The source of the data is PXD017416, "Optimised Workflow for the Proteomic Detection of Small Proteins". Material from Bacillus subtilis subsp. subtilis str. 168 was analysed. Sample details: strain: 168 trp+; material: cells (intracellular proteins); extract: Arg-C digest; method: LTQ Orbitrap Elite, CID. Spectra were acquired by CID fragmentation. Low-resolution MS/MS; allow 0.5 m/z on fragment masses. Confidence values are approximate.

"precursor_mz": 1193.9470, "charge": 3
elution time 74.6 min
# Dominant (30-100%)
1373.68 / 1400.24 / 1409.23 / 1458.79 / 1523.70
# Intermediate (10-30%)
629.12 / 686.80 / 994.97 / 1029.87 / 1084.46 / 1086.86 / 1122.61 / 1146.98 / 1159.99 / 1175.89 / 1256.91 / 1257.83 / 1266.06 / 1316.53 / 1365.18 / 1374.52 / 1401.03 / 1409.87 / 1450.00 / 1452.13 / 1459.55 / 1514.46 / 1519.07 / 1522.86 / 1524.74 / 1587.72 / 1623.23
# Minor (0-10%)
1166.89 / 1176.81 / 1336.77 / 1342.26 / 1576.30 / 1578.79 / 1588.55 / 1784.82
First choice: YATAEEVANTIVFLASDAASAIN[+0.9840]GTAQRVEGGIIR [moderate]; YATAEEVANTIVFLASDAASAINGTAQ[+0.9840]RVEGGIIR [very weak]
Measured neutral mass: 3578.819 Da
Annotated peaks, taking the likeliest candidate: 629.12: y12++, 686.80: y13++ or y21+++, 1029.87: y21++, 1159.99: y23++, 1256.91: y12, 1257.83: y12 isotope, 1266.06: y25++, 1316.53: y26++, 1373.68: y27++, 1400.24: y28-H2O++ or y28-NH3++, 1409.23: y28++, 1409.87: b13, 1522.86: b14 or y30++, 1587.72: y31++, 1623.23: y32++, 1784.82: y18